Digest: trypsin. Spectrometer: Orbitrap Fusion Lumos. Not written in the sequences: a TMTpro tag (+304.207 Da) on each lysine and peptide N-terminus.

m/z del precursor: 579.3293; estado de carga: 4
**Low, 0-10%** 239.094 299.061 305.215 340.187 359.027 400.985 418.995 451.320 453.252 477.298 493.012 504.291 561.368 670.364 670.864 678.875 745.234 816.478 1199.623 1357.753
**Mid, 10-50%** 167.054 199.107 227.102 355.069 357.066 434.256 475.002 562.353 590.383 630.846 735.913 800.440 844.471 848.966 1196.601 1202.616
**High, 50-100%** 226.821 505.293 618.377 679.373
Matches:
1. EAIPELPTFEEFRK (confidence 0.99)
Mods: only the fixed ones | Monoisotopic mass: 2313.2866 Da | Precursor mass error: +0.7 ppm | Backbone bonds with an ion: 8 of 13 | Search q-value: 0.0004 | Observed mass: 2313.288 Da | Residues the ladder does not order: T8-R13
Peak labels: 199.11 internal-PT; 227.10 internal-PE; 305.22 tag ion; 340.19 internal-IPE; 434.26 b1; 451.32 y1; 453.25 y8^3+; 477.30 a2; 505.29 b2; 590.38 a3; 618.38 b3; 630.85 y7^2+; 670.36 y8-H2O^2+; 670.86 y8-NH3^2+; 679.37 y8^2+; 735.91 y9^2+; 800.44 y10^2+; 816.48 a5; 844.47 b5; 848.97 y11^2+; 1357.75 y8